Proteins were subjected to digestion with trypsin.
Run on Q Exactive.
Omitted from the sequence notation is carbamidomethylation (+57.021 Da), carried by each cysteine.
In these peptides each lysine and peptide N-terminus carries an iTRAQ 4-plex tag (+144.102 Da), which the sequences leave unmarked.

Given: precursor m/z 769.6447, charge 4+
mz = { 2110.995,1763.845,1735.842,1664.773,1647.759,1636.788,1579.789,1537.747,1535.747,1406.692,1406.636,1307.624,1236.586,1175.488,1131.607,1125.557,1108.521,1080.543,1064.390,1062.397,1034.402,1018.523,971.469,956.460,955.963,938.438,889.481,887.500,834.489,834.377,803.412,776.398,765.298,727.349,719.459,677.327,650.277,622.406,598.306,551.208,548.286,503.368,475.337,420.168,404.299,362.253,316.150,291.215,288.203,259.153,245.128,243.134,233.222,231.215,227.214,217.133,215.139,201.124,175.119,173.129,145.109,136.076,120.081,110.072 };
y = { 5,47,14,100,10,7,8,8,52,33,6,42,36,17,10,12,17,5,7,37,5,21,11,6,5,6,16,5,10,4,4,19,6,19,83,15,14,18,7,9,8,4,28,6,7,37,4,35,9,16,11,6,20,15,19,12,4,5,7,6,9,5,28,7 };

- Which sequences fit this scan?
  NPNQEPFHQAVEEVFMSLDPFLAK [confident]

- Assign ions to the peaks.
  110.072 is imm. H, 120.081 is imm. F, 145.109 is whole tag, 173.129 is int SL-CO, 201.124 is int SL, 217.133 is int PF-CO, 245.128 is int PF, 259.153 is b(1), 291.215 is y(1), 316.150 is int SLD, 362.253 is y(2), 475.337 is y(3), 598.306 is b(4), 622.406 is y(4), 719.459 is y(5), 727.349 is b(5), 834.489 is y(6), 955.963 is b(15) 2+, 956.460 is b(15) 2+ isotope, 971.469 is b(7), 1108.521 is b(8), 1236.586 is b(9), 1307.624 is b(10), 1406.692 is b(11), 1535.747 is b(12), 1636.788 is a(13), 1647.759 is b(13)-NH3, 1664.773 is b(13), 1763.845 is b(14), 2110.995 is b(17)-H2O

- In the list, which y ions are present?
  y1, y2, y3, y4, y5 and y6.

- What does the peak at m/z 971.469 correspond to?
  The peak at m/z 971.469 belongs to b(7), i.e. the first 7 residues (NPNQEPF), charge 1+.